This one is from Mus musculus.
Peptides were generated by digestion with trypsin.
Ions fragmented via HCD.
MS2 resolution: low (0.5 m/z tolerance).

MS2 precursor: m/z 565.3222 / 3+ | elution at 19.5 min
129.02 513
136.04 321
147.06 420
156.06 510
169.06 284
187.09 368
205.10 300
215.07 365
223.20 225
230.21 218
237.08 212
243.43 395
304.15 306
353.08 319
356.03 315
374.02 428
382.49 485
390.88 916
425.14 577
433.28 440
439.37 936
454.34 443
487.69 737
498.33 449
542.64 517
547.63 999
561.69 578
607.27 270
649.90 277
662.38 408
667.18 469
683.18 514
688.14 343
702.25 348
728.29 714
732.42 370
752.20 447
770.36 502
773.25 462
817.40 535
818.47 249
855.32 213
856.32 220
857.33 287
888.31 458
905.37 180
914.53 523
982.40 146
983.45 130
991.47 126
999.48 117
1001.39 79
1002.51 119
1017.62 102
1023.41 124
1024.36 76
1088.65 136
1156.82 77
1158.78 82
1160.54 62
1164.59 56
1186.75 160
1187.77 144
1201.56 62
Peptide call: GQDIRIPPPLVHSKH
Conf.: high
Close rivals: none in contention
Modified residues: none
Chemical formula: C76H124N24O20
Calculated monoisotopic mass: 1692.9424 Da
Bond coverage: 8 of 14
Protein: Creatine kinase U-type, mitochondrial (Ckmt1, P30275)
Location: 404-418
Species: Mus musculus
Observed mass: 1692.945 Da
Explained peaks: 156.06 (y1), 607.27 (y5), 304.15 (y5++), 817.40 (y7), 914.53 (y8), 683.18 (b6), 390.88 (b7++), 439.37 (b8++), 487.69 (b9++), 1186.75 (b11), 662.38 (b12++), 770.36 (b14++), 169.06 (b2-NH3), 818.47 (y7 isotope), 1187.77 (b11 isotope)